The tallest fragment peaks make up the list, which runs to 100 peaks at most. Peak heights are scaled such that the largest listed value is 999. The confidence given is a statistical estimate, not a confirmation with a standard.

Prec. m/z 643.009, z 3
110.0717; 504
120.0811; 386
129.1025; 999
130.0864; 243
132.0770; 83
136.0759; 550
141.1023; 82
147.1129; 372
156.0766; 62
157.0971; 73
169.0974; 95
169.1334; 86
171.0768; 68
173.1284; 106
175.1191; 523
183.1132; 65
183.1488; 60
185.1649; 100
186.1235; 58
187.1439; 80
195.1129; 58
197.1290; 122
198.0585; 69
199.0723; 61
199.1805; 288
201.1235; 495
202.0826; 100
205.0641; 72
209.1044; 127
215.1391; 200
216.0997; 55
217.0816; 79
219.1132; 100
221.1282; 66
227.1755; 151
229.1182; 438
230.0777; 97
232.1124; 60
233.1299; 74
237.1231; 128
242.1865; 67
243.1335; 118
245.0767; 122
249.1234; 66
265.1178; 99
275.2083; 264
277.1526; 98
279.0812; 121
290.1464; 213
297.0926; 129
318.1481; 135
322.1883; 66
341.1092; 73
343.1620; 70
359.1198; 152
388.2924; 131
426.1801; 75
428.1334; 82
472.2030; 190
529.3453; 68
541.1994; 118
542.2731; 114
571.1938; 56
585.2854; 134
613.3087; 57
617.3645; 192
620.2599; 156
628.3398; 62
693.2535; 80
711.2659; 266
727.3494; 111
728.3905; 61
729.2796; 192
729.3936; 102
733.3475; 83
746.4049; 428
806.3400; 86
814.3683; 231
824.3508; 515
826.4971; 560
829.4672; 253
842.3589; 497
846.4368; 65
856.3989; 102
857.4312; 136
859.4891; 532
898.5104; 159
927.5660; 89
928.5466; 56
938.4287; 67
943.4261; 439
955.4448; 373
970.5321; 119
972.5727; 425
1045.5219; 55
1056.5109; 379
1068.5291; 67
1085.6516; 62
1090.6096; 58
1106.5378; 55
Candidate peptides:
  SNSHDTSLILLENDIKK, probability 0.99
Modifications: none
Chemical formula: C82H139N23O30
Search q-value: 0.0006
Precursor neutral mass: 1926.005 Da
Assignments: 110.0717 is imm. H, 129.1025 is y1-18, 130.0864 is y1-17, 147.1129 is y1, 202.0826 is b2, 275.2083 is y2, 341.1092 is internal END-18, 343.1620 is internal NDI, 359.1198 is internal END, 388.2924 is y3, 472.2030 is internal LEND, 541.1994 is b5, 617.3645 is y5, 711.2659 is b7-18, 728.3905 is y6-18, 729.2796 is b7, 746.4049 is y6, 814.3683 is a8, 824.3508 is b8-18, 842.3589 is b8, 859.4891 is y7, 938.4287 is b9-17, 955.4448 is b9, 972.5727 is y8, 1068.5291 is b10, 1085.6516 is y9

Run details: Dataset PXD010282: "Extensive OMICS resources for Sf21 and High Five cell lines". The study covers Spodoptera frugiperda and Trichoplusia ni. Sample conditions: strain: Sf21; material: cells; extract: tryptic peptides, high pH reversed-phase prefractionated; method: MaxQuant Andromeda peak list, HCD FTMS. Peptides were generated by digestion with trypsin. Peaks come from MaxQuant's processed lists, in which most multiply charged fragments are given as 1+.